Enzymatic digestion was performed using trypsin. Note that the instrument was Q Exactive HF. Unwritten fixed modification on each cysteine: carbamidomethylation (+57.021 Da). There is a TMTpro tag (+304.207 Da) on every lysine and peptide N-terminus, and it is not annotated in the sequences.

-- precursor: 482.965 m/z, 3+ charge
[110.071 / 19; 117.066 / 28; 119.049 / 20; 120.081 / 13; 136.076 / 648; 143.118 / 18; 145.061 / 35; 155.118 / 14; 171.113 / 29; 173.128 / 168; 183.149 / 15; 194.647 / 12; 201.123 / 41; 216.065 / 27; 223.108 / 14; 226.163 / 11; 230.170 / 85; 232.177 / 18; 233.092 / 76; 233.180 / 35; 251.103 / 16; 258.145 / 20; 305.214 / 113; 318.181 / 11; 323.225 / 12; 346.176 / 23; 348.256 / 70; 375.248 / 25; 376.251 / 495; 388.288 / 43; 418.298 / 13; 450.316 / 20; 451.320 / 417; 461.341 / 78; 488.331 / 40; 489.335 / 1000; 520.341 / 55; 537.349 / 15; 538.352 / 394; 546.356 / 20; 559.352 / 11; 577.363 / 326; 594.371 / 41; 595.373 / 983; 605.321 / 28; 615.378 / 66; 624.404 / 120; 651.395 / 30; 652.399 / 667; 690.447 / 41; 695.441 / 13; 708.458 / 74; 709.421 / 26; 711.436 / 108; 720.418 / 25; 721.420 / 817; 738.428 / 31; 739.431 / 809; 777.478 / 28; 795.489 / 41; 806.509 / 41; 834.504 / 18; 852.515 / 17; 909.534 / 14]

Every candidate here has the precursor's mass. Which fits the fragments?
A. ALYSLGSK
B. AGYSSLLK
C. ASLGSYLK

A
Matched ions (b and y): 12 for A, 3 for B and 4 for C.

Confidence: 99%
Annotated peaks: 117.066 -> int. GS-CO; 136.076 -> imm. Y; 143.118 -> int. LG-CO; 145.061 -> int. GS; 171.113 -> int. LG; 173.128 -> int. SL-CO; 201.123 -> int. SL; 223.108 -> int. YS-CO; 226.163 -> y1^2+; 233.092 -> int. YS-H2O; 251.103 -> int. YS; 258.145 -> int. SLG; 305.214 -> tag ion; 348.256 -> a1; 376.251 -> b1; 451.320 -> y1; 461.341 -> a2; 489.335 -> b2; 520.341 -> y2-H2O; 538.352 -> y2; 577.363 -> y3-H2O; 595.373 -> y3; 624.404 -> a3; 652.399 -> b3; 690.447 -> y4-H2O; 708.458 -> y4; 711.436 -> a4; 721.420 -> b4-H2O; 739.431 -> b4; 777.478 -> y5-H2O; 795.489 -> y5; 834.504 -> b5-H2O; 852.515 -> b5; 909.534 -> b6